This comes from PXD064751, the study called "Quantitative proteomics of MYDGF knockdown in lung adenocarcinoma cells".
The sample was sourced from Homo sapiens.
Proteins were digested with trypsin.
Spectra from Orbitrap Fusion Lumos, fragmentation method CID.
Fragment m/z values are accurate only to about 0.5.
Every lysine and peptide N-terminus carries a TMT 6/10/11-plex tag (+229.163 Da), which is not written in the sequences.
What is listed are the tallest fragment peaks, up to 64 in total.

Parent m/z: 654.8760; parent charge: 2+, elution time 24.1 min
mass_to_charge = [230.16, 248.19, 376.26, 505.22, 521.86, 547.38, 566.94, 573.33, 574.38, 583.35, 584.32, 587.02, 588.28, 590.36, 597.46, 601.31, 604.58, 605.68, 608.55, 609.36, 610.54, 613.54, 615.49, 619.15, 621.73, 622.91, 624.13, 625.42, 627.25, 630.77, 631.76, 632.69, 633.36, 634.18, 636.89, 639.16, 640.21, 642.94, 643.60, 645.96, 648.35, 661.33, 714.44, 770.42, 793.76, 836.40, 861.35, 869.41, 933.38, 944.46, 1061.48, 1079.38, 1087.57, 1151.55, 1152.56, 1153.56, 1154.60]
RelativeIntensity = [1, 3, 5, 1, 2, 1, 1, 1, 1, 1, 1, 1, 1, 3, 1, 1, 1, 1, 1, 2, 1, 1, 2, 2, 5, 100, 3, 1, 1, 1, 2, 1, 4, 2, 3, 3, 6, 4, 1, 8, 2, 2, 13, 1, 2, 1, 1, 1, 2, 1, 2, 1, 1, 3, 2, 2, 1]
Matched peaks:
- 376.26: y1+
- 645.96: precursor-H2O++
- 648.35: b4+
Candidates, best first:
1) AM(+15.99)AEWVK, high
Matched intensity: 7%
Bonds covered: 2 of 6
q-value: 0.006
Measured neutral mass: 1307.737 Da
Stretches of unproven order: A1-E4, W5-V6